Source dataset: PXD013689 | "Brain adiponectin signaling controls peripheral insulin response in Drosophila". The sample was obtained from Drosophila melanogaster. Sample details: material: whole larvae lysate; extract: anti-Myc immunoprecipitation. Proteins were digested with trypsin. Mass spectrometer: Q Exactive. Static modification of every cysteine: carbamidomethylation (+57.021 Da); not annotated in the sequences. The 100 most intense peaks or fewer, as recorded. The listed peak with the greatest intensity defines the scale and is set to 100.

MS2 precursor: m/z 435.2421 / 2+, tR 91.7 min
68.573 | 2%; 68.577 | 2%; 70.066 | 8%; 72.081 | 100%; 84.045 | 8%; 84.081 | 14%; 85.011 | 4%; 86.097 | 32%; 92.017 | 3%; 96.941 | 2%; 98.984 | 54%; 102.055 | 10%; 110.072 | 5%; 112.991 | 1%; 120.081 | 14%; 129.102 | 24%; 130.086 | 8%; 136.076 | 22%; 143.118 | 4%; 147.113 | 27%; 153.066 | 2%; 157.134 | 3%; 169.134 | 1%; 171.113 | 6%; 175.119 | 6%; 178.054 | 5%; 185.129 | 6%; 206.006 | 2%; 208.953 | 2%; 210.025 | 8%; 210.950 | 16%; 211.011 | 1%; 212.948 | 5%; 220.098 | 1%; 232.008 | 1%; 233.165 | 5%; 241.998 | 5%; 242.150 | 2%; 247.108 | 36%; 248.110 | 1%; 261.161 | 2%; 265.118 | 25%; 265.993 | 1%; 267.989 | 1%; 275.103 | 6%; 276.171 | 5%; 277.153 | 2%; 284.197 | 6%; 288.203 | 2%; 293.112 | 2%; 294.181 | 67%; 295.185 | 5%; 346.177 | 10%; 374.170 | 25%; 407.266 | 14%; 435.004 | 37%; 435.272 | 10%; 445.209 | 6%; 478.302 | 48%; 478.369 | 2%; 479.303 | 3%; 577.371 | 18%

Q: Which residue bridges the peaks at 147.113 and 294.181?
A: The gap equals 147.068 and corresponds to phenylalanine (F), which has a residue mass of 147.068.

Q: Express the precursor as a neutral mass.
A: Using (m/z − 1.00728) × 2, the mass is 868.470 Da.

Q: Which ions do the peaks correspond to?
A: 72.08 imm(V), 84.05 imm(E-H2O), 84.08 imm(K-NH3), 86.10 imm(L/I), 102.06 a1, 120.08 imm(F), 129.10 y1-H2O, 130.09 y1-NH3, 136.08 imm(Y), 143.12 int. VA-CO, 147.11 y1, 157.13 int. AI-CO, 171.11 int. VA, 185.13 int. AI, 233.17 int. IF-CO, 261.16 int. IF, 265.12 a2, 275.10 b2-H2O, 276.17 y2-H2O, 277.15 y2-NH3, 284.20 int. VAI, 293.11 b2, 294.18 y2, 295.19 y2 iso1, 374.17 b3-H2O, 407.27 y3, 445.21 b4-H2O, 478.30 y4, 479.30 y4 iso1, 577.37 y5

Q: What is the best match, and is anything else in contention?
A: EYVAIFK
Match confidence: very strong

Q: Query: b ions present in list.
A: b2.

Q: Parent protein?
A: H/ACA ribonucleoprotein complex subunit 4 (Nop60B, O44081), residues 150 to 156; the same sequence is also encoded elsewhere (other genes: 1).